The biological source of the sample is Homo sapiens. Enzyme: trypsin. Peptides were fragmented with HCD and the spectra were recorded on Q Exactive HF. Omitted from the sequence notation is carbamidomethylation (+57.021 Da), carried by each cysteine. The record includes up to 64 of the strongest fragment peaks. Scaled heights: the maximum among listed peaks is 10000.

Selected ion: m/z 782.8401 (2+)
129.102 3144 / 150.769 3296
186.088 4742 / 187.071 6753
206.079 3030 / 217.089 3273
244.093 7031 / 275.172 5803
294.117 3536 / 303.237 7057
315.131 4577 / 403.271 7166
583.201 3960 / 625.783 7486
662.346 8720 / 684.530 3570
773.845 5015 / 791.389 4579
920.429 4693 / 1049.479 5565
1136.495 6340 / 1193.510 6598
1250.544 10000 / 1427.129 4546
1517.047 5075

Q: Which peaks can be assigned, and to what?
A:
ion	m/z
y3	275.172
y4	403.271
y7	662.346
y8	791.389
y9	920.429
y10	1049.479
y11	1136.495
y12	1193.510
y13	1250.544
y13²⁺	625.783
b3	186.088
b4	315.131
y1-H2O	129.102
precursor-H2O²⁺	773.845
int GE	187.071
int GGE	244.093

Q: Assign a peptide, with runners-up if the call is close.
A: AGGEGGSEEEGSDKGAK
Probability: 99%